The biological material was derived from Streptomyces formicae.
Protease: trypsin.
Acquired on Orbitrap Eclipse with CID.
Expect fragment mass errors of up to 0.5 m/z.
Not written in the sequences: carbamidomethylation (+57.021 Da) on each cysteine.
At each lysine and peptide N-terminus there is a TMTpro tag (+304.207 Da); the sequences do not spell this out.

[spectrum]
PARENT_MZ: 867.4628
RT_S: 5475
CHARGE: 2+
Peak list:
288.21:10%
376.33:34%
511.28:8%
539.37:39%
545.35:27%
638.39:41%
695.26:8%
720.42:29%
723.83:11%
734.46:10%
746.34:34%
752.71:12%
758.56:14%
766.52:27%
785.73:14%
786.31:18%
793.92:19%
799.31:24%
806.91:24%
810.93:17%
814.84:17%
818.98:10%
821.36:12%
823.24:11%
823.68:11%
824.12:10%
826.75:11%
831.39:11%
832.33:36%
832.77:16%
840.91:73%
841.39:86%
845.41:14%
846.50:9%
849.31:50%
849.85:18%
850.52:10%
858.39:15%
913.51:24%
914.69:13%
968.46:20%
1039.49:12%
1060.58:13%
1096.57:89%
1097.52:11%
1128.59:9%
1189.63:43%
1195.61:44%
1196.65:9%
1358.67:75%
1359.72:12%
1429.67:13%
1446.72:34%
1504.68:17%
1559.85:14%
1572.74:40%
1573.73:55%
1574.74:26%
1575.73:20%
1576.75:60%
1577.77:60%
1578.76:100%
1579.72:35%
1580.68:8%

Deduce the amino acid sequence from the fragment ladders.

The 2+ precursor at m/z 867.4628 corresponds to a neutral mass of 1732.911 Da.

Stepping through the y ions from the C-terminus, beginning from water plus a proton (19.018):
y2 288.21: +269.19 = a mass that would fit L/I + R
y4 545.35: +257.14 = a mass that would fit A + W, or C(+57.02) + P, or E + Q, or R + T
y6 821.36: +276.01 = a mass that would fit E + F, or E + M(+15.99), or L/I + Y
y7 968.46: +147.10 = F
y8 1039.49: +71.03 = A
y9 1096.57: +57.08 = G
y10 1195.61: +99.04 = V
y11 1358.67: +163.06 = Y
The whole peptide (MH+) lies 375.25 above the last y ion, matching A with the terminal +304.21

The b ions, taken from the N-terminus, build up from a proton (1.007):
b1 376.33: +375.32 = A with the terminal +304.21
b2 539.37: +163.04 = Y
b3 638.39: +99.02 = V
b4 695.26: +56.87 = G
b5 766.52: +71.26 = A
b6 913.51: +146.99 = F
b7 1060.58: +147.07 = F
b8 1189.63: +129.05 = E
b10 1446.72: +257.09 = a mass that would fit A + W, or C(+57.02) + P, or E + Q, or R + T
b11 1559.85: +113.13 = L/I
Remaining mass between the last b ion and MH+ - H2O: 156.06 = R

Result: AYVGAFFE{257.09}LR, incomplete where a mass is shown. Any L could be I.

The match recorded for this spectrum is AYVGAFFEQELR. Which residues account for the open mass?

- QE: calculated 257.101, observed 257.09
Peptide mass: 1732.911 Da (calculated).

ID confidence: very high, 99%
Marked peaks: 288.21 is y2, 376.33 is b1, 511.28 is a2, 539.37 is b2, 545.35 is y4, 638.39 is b3, 695.26 is b4, 766.52 is b5, 821.36 is y6, 858.39 is precursor-18(2+), 913.51 is b6, 914.69 is b6 iso1, 968.46 is y7, 1039.49 is y8, 1060.58 is b7, 1096.57 is y9, 1097.52 is y9 iso1, 1189.63 is b8, 1195.61 is y10, 1196.65 is y10 iso1, 1358.67 is y11, 1359.72 is y11 iso1, 1429.67 is b10-17, 1446.72 is b10, 1559.85 is b11